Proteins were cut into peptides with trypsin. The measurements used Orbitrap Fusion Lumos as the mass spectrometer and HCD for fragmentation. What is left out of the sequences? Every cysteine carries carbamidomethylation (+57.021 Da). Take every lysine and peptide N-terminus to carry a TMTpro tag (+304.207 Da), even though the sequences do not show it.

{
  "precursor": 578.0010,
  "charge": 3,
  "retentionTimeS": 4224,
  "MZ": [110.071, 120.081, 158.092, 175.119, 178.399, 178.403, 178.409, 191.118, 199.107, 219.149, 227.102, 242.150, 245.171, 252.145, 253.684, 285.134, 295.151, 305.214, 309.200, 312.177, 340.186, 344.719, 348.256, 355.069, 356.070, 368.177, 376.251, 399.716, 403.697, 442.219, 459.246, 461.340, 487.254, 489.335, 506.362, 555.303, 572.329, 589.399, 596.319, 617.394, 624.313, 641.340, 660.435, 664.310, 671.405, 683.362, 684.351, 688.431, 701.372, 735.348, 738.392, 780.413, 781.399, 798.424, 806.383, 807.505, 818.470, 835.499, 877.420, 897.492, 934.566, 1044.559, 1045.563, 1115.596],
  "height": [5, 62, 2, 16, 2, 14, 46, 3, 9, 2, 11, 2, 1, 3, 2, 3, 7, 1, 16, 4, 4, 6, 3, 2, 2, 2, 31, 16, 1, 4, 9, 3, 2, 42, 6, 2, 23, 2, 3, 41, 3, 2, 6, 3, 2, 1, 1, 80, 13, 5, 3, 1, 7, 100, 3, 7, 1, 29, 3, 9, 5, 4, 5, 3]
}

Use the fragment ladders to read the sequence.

Charge 3+ and m/z 578.0010 put the neutral mass of the precursor at 1730.981 Da.

Starting from water plus a proton (19.018), the y series reads from the C-terminus:
y1 175.119: +156.101 = R
y2 312.177: +137.058 = H
y3 459.246: +147.069 = F
y4 572.329: +113.083 = L/I
y5 701.372: +129.043 = E
y6 798.424: +97.052 = P
y7 897.492: +99.068 = V
y8 1044.559: +147.067 = F
y9 1115.596: +71.037 = A
From the final y ion to the whole peptide (MH+): 616.39 = possibly R + R, after taking off the terminal +304.21

Start at 1.007 (a proton) and follow the b series from the N-terminus:
b1 376.251: +375.244 = A with the terminal +304.21
b2 489.335: +113.084 = L/I
b3 617.394: +128.059 = Q
b4 688.431: +71.037 = A
b5 835.499: +147.068 = F
b6 934.566: +99.067 = V

The spectrum is assigned to AIQAFVPEIFHR, calculated mass 1730.979 Da. The mass differences alone cannot distinguish L from I.

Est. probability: 99%
Annotation: immonium H (110.071); immonium F (120.081); y(1)-NH3 (158.092); y(1) (175.119); internal PE-CO (199.107); internal PE (227.102); internal IQ (242.150); internal FH (285.134); y(2)-NH3 (295.151); whole tag (305.214); y(2) (312.177); internal PEI (340.186); a(1) (348.256); b(1) (376.251); y(6)^2 (399.716); y(3)-NH3 (442.219); y(3) (459.246); a(2) (461.340); internal PEIF (487.254); b(2) (489.335); y(4)-NH3 (555.303); y(4) (572.329); a(3) (589.399); b(3) (617.394); internal PEIFH (624.313); a(4) (660.435); b(4)-NH3 (671.405); y(5)-H2O (683.362); y(5)-NH3 (684.351); b(4) (688.431); y(5) (701.372); y(6)-H2O (780.413); y(6)-NH3 (781.399); y(6) (798.424); a(5) (807.505); b(5)-NH3 (818.470); b(5) (835.499); y(7) (897.492); b(6) (934.566); y(8) (1044.559); y(8) iso1 (1045.563); y(9) (1115.596)